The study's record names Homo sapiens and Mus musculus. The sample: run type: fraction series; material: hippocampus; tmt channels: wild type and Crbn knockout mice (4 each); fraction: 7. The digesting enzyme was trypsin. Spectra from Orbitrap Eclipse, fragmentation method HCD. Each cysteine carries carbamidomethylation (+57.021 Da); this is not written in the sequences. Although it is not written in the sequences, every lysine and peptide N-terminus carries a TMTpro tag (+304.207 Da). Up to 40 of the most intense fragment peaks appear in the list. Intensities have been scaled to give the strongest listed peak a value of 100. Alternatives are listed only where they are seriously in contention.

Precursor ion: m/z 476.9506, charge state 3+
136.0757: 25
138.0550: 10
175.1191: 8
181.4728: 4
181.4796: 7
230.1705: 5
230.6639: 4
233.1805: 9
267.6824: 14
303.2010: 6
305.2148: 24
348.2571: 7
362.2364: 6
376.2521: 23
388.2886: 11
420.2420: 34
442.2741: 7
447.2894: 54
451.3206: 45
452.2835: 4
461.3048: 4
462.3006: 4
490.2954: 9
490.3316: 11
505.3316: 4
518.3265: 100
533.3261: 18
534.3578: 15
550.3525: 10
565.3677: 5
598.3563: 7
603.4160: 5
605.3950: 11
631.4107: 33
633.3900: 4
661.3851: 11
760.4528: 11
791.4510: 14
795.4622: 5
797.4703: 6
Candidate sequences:
- AAALEAM[+15.9949]K (firm)
Modifications: oxidation on M7
Chemical formula: C50[13C]14H111N11[15N]4O18S
Theoretical neutral mass: 1427.8303 Da
Error: -0.3 ppm
Matched intensity: 58%
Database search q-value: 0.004
Precursor neutral mass: 1427.830 Da
Fragment matches: 305.2148: whole tag, 348.2571: a1, 376.2521: b1, 447.2894: b2, 451.3206: y1, 490.3316: a3, 518.3265: b3, 534.3578: y2-CH4SO, 598.3563: y2, 603.4160: a4, 605.3950: y3-CH4SO, 631.4107: b4, 760.4528: b5